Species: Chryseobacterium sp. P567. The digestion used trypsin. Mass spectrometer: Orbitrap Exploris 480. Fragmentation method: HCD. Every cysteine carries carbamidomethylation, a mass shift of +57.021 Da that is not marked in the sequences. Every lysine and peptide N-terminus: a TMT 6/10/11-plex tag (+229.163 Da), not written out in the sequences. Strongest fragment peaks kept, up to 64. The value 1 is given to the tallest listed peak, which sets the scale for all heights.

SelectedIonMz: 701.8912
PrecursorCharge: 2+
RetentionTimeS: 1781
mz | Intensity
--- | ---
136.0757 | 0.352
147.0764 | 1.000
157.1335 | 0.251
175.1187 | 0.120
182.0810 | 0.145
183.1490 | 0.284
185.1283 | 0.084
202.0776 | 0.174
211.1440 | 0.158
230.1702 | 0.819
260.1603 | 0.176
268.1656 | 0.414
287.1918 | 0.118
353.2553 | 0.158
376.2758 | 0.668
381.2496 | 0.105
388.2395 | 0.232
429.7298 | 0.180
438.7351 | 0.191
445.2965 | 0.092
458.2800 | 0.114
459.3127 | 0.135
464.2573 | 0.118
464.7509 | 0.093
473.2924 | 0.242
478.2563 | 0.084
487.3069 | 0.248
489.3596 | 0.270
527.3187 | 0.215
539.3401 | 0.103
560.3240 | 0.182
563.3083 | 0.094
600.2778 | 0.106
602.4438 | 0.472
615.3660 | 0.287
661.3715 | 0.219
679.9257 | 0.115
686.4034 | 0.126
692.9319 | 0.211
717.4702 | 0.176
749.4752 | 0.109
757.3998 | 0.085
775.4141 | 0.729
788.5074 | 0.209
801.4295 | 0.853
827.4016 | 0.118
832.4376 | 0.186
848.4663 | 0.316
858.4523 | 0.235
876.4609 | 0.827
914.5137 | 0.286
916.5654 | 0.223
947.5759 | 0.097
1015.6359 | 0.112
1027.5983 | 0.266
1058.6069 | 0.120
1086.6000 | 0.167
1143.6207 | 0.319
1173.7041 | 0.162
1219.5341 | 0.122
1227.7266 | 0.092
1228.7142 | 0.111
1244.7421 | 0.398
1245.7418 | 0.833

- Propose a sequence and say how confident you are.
  1. SGVSTNTPLGLQ [very high]

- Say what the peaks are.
  y1 = 147.08; y2 = 260.16; y5 = 527.32; b3 = 473.29; b4 = 560.32; b5 = 661.37; b6 = 775.41; b7 = 876.46; b9 = 1086.60; b10 = 1143.62; b6-H2O = 757.40; b7-H2O = 858.45; a3 = 445.30; a7 = 848.47; a9 = 1058.61; int. PLG = 268.17; int. PLGL = 381.25; whole tag = 230.17

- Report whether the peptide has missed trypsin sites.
  None were missed.

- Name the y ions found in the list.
  y1, y2 and y5.